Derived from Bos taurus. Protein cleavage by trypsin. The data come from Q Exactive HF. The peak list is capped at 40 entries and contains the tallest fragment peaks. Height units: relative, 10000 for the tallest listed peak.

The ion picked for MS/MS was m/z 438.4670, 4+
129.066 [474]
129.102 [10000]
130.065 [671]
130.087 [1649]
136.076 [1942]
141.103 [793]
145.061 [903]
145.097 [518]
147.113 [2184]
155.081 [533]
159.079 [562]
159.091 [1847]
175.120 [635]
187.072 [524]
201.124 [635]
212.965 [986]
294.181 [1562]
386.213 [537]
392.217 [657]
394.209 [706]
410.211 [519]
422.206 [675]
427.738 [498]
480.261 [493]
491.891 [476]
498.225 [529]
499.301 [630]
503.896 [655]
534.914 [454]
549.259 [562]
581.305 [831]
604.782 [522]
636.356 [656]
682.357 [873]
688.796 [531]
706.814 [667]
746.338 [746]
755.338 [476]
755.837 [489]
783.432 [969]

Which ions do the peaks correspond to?
147.11 is y_1, 294.18 is y_2, 480.26 is y_3, 581.31 is y_4, 682.36 is y_5, 410.21 is y_6²⁺, 549.26 is y_8²⁺, 706.81 is y_11²⁺, 755.34 is y_12²⁺, 503.90 is y_12³⁺, 129.10 is y_1-H2O, 130.09 is y_1-NH3, 604.78 is y_9-H2O²⁺, 746.34 is y_12-H2O²⁺, 136.08 is Y immonium, 159.09 is W immonium, 755.84 is y_12²⁺+i

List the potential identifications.
#1 LKPGEEYDHTTWFK - almost certain

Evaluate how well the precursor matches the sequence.
Calculation gives m/z 438.4663, hence an error of +1.5 ppm.

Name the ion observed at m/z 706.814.
m/z 706.814 is y_11²⁺: the last 11 residues (GEEYDHTTWFK), charge 2+.

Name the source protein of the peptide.
Galactose mutarotase (GALM, Q5EA79), residues 325 to 338.